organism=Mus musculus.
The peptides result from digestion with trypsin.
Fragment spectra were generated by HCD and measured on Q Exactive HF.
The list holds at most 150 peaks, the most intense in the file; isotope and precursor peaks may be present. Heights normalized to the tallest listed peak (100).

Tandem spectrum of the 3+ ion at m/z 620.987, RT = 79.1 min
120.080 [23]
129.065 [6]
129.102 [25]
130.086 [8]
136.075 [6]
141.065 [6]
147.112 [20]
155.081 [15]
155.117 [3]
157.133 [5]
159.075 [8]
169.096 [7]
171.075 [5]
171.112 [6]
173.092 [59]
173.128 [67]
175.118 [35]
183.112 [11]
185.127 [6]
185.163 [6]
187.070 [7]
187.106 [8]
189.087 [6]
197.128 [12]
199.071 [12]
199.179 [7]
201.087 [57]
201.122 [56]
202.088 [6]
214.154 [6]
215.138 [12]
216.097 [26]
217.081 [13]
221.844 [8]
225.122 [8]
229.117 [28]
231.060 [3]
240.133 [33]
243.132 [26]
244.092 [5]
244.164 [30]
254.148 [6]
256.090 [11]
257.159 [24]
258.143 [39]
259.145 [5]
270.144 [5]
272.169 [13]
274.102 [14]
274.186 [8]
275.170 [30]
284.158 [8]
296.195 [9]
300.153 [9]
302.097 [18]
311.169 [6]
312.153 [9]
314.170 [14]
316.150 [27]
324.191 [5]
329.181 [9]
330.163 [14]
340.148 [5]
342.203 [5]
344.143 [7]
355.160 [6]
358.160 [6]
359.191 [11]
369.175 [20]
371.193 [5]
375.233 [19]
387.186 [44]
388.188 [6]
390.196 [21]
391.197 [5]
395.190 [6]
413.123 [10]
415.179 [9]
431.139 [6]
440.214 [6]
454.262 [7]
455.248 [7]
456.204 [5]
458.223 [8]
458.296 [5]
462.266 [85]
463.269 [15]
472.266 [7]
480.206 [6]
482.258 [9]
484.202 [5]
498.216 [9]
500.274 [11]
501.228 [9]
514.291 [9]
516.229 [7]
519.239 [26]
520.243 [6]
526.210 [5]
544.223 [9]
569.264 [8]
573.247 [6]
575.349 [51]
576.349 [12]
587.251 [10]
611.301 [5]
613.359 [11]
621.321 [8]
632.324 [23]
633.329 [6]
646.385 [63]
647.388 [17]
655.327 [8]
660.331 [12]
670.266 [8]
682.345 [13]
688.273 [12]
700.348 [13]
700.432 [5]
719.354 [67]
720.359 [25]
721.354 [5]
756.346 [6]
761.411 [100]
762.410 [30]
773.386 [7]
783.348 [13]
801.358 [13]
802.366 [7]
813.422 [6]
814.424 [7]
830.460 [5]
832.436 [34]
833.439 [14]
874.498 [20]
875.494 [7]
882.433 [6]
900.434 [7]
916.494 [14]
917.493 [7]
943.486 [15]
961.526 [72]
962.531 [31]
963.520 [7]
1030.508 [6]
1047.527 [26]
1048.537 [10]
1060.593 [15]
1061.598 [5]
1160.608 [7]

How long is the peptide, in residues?
It has 18 residues.

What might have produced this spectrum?
GSLEADDLVSLDALSTVR
Confidence: 0.99

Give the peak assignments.
175.118 -> y1 +R, 274.186 -> y2 +V, 375.233 -> y3 +T, 462.266 -> y4 +S, 575.349 -> y5 +L, 646.385 -> y6 +A, 761.411 -> y7 +D, 874.498 -> y8 +L, 961.526 -> y9 +S, 1060.593 -> y10 +V, 258.143 -> b3 +GSL, 387.186 -> b4 +E, 458.223 -> b5 +A, 573.247 -> b6 +D, 688.273 -> b7 +D, 801.358 -> b8 +L, 900.434 -> b9 +V, 257.159 -> y2-NH3, 472.266 -> y9-H2O++, 240.133 -> b3-H2O, 369.175 -> b4-H2O, 440.214 -> b5-H2O, 670.266 -> b7-H2O, 783.348 -> b8-H2O, 359.191 -> a4, 300.153 -> int. LDA, 302.097 -> int. ADD, 312.153 -> int. SLE-H2O, 314.170 -> int. LEA, 316.150 -> int. SLD, 330.163 -> int. SLE, 344.143 -> int. DDL, 415.179 -> int. ADDL, 431.139 -> int. EADD, 259.145 -> b3 isotope, 388.188 -> b4 isotope, 463.269 -> y4 isotope, 576.349 -> y5 isotope, 647.388 -> y6 isotope, 762.410 -> y7 isotope, 802.366 -> b8 isotope, 875.494 -> y8 isotope, 962.531 -> y9 isotope, 1061.598 -> y10 isotope

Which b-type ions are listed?
b3, b4, b5, b6, b7, b8 and b9.

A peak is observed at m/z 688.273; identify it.
Identity of m/z 688.273: b7 - the first 7 residues (GSLEADD), charge 1+.